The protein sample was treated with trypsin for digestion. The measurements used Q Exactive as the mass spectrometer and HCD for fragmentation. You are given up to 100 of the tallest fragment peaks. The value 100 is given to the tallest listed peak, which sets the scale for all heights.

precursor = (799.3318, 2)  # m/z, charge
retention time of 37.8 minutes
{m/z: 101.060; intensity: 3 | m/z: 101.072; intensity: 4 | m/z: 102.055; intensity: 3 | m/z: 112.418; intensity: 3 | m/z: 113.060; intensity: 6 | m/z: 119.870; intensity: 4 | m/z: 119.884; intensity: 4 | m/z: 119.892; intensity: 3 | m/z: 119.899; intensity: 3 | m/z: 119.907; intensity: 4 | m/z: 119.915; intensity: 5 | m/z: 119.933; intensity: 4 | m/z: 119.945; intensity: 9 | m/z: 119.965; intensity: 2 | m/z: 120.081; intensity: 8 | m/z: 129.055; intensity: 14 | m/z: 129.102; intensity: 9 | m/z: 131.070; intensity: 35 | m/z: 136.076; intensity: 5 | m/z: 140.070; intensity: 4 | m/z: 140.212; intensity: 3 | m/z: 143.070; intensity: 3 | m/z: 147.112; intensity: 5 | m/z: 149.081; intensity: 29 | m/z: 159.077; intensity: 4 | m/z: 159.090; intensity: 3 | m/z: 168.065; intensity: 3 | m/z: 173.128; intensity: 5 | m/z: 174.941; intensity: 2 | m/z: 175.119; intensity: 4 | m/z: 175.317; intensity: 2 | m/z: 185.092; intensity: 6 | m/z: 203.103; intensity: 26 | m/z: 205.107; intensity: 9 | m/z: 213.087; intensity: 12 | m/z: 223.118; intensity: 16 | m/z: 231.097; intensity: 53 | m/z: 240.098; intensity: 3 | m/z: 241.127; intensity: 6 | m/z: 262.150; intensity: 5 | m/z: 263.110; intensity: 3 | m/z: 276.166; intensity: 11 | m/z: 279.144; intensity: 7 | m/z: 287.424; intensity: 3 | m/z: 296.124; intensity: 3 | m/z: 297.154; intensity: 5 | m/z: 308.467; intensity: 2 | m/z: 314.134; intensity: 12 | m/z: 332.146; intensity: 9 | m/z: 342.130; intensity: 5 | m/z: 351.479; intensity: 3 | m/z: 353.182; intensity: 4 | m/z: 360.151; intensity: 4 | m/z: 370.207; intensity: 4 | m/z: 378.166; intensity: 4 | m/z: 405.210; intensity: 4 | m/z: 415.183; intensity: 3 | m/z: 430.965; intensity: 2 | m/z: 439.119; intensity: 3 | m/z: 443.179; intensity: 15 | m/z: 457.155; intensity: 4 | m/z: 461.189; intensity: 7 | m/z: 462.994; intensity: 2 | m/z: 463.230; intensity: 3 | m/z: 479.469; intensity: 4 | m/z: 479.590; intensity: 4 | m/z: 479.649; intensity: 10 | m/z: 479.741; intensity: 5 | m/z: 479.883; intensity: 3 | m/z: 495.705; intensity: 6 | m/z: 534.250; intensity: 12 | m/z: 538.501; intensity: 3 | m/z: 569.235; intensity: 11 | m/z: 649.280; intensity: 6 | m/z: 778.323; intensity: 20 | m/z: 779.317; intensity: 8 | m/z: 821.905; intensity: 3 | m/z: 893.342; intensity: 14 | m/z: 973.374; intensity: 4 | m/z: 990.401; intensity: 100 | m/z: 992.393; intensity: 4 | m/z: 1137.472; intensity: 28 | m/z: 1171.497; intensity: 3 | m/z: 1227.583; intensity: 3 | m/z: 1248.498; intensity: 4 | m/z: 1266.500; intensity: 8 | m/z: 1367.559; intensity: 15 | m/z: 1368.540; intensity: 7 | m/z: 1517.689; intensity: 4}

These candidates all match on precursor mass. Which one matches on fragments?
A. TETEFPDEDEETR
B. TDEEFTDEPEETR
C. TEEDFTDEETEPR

A fits best. A count of matched b and y ions gives 16 for A, 4 for B and 3 for C.

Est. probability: 99%
Peak assignments: 990.401 = y8 | 231.097 = b2 | 1137.472 = y9 | 203.103 = a2 | 778.323 = y6 | 443.179 = b4-H2O | 1367.559 = y11 | 893.342 = y7 | 213.087 = b2-H2O | 534.250 = y4 | 314.134 = b3-H2O | 569.235 = y9(2+) | 276.166 = y2 | 332.146 = b3 | 120.081 = F immonium | 1266.500 = y10 | 461.189 = b4 | 495.705 = y8(2+) | 649.280 = y5 | 342.130 = PDE internal | 973.374 = y8-NH3 | 1248.498 = y10-H2O | 405.210 = y3 | 457.155 = PDED internal | 175.119 = y1 | 378.166 = TEF internal | 102.055 = E immonium